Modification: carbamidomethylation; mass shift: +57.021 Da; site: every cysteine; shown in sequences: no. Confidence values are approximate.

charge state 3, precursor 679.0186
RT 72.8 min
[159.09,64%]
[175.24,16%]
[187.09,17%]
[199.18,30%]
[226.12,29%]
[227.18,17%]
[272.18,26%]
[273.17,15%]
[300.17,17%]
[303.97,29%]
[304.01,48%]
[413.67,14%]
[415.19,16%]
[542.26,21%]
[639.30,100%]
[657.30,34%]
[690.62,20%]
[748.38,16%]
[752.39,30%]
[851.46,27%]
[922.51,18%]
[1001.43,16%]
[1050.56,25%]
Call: WLQNPQFAGAAVIPHEEK
How sure: 0.90
Other candidates: none in contention
PTMs: none | Formula: C94H139N25O26 | Calculated mass: 2034.0323 Da | Matched intensity: 56% | Source protein: Uncharacterized protein isoform X1 (si:ch211-113g11.6, A0AC58HGW0) | Location: 192-209 | Neutral mass: 2034.034 Da | Residues whose order the peaks leave open: W1-L2, Q3-N4, P5-A8, G9-A10, P14-K18
Marked peaks:
159.09 imm W
226.12 int PQ
272.18 a2
300.17 b2
542.26 b4
639.30 y5
752.39 y6
851.46 y7
922.51 y8
1050.56 y10

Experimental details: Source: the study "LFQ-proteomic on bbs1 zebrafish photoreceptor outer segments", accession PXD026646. Taxonomy: Danio rerio. Sample details: material: photoreceptor outer segments (retina); genotype: bbs1 knockout; time: adult, 5 months; extract: sucrose gradient enriched outer segments. For digestion, trypsin was used. Instrument and fragmentation method: Q Exactive HF, HCD.